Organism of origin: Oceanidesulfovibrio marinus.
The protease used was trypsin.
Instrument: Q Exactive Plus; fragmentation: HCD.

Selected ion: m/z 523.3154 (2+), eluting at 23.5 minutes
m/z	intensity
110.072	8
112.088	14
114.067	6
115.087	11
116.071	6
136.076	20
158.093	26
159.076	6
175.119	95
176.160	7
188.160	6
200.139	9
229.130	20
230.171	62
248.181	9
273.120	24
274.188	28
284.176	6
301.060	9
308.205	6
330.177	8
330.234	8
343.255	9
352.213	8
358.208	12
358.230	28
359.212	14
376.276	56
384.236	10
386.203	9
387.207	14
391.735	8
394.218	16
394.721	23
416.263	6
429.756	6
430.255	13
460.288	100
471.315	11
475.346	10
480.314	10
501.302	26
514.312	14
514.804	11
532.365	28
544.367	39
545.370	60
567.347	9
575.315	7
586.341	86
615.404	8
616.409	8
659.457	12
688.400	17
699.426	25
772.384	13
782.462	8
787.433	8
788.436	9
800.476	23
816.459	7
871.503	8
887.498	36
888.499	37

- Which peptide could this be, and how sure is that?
  [TMT6plex]-QIDLTAR
Estimated probability: 0.99
Other candidates: none

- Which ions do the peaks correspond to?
  112.088 is imm R-NH3, 158.093 is y1-NH3, 175.119 is y1, 229.130 is y2-NH3, 230.171 is intact tag, 330.177 is y3-NH3, 330.234 is a1, 358.230 is b1, 460.288 is y4, 471.315 is b2, 514.312 is precursor-H2O++, 514.804 is precursor-NH3++, 575.315 is y5, 586.341 is b3, 688.400 is y6, 699.426 is b4, 782.462 is b5-H2O, 800.476 is b5, 871.503 is b6

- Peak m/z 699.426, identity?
  The peak at m/z 699.426 belongs to b4, i.e. the first 4 residues (QIDL), charge 1+.

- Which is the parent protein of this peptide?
  Dynamin family protein (E8L03_14545, A0ABX6NHM7), residues 251 to 257 (shared; other genes: 1).

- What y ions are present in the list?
  y1, y4, y5 and y6.

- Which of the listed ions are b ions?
  b1, b2, b3, b4, b5 and b6.